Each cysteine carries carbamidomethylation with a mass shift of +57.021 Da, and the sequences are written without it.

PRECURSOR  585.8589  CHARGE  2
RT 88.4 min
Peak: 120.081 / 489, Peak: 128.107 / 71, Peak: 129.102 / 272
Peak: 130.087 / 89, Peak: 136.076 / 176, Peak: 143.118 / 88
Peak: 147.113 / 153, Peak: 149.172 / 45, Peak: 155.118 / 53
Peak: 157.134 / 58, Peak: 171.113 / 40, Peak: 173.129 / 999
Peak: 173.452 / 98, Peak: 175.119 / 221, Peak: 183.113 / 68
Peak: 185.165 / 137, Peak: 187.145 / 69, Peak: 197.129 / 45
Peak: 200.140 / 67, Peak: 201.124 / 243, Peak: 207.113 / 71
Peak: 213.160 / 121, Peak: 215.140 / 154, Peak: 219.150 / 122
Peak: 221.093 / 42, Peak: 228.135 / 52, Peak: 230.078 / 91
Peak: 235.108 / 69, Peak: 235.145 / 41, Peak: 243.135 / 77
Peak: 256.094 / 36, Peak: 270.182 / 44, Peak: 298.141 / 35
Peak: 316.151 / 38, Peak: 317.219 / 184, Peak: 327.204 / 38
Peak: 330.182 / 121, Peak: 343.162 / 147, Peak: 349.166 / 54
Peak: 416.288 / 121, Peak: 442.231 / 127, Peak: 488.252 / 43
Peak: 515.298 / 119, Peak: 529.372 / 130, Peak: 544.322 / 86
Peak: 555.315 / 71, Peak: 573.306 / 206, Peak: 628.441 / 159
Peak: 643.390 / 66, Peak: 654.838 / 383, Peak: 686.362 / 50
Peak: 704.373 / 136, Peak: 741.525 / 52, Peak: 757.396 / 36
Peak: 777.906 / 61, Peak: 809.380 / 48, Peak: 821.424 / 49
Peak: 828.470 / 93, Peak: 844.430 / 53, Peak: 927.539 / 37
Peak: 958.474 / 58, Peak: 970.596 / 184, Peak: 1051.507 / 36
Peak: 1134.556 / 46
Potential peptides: {"TVDNIVLVGIK": "99%"}
Elemental formula: C53H95N13O16; Monoisotopic mass: 1169.7020 Da; Backbone bonds with an ion: 8 of 10; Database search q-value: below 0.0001; Protein match: Bifunctional protein PyrR (pyrR, Q8RG90); Organism: Fusobacterium nucleatum; Order not shown by the fragments: T1-V2, G9-I10
Assigned peaks:
ion	m/z
y1-H2O+	129.102
y1-NH3+	130.087
y1+	147.113
a2+	173.129
b2-H2O+	183.113
b2+	201.124
LVG internal	270.182
b3-H2O+	298.141
b3+	316.151
y3+	317.219
NIV internal	327.204
DNI internal	343.162
y4+	416.288
VDNI internal	442.231
y5+	529.372
y6+	628.441
y7+	741.525
y9+	970.596

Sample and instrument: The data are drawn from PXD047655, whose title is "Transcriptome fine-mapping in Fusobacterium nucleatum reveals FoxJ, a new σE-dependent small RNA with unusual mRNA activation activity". The sample was taken from Fusobacterium nucleatum subsp. nucleatum ATCC 23726. Sample conditions: strain: ATCC 23726; material: cells; genome: NZ_CP028109.1. For digestion, trypsin was used. The peptide ions were fragmented by HCD; the mass spectrometer was Orbitrap Fusion.